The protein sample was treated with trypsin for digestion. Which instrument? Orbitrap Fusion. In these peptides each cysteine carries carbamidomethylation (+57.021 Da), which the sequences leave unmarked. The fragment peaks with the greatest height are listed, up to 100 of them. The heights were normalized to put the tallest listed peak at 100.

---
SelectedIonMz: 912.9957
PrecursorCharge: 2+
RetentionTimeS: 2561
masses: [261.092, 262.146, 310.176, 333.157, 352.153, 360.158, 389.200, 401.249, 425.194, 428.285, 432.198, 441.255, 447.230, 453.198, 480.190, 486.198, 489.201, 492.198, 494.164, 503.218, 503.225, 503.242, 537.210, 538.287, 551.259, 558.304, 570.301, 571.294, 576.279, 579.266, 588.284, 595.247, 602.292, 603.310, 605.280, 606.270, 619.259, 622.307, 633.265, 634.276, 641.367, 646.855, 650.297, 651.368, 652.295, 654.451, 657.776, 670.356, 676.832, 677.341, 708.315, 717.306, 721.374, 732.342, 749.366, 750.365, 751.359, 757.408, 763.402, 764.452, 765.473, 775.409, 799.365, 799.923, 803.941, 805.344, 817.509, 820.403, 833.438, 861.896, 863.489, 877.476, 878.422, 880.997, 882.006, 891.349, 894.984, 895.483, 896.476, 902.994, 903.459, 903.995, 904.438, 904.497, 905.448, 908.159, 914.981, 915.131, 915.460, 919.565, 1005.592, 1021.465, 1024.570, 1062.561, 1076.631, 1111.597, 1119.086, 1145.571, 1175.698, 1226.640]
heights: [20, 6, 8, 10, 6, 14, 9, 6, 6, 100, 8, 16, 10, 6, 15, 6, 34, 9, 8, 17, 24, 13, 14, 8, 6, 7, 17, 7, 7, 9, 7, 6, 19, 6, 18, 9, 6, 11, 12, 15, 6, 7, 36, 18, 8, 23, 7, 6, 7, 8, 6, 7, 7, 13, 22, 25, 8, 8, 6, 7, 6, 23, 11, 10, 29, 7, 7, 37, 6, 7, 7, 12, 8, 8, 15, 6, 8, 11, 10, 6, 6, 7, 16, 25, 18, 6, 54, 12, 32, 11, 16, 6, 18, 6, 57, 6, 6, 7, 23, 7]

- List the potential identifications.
  1. AFNM[Oxidation]GLVASTYLLPLAK - 0.99

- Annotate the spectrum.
  333.16 = b_3, 428.29 = y_4, 480.19 = b_4, 537.21 = b_5, 633.27 = b_6-NH3, 650.30 = b_6, 654.45 = y_6, 732.34 = b_7-NH3, 749.37 = b_7, 803.94 = y_15^2, 817.51 = y_7, 820.40 = b_8, 877.48 = y_16^2, 881.00 = precursor-CH4SO^2, 904.00 = precursor-H2O^2, 1005.59 = y_9, 1076.63 = y_10, 1175.70 = y_11

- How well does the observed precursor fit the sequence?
  That is an error of -4.8 ppm, since the calculated m/z is 913.0000.

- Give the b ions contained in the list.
  b3, b4, b5, b6, b7 and b8.

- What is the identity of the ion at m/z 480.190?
  m/z 480.190 is due to b_4, that is, the first 4 residues (AFNM), charge 1+.

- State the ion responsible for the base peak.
  Ion: y_4. m/z: 428.285. Corresponds to the last 4 residues (PLAK), charge 1+.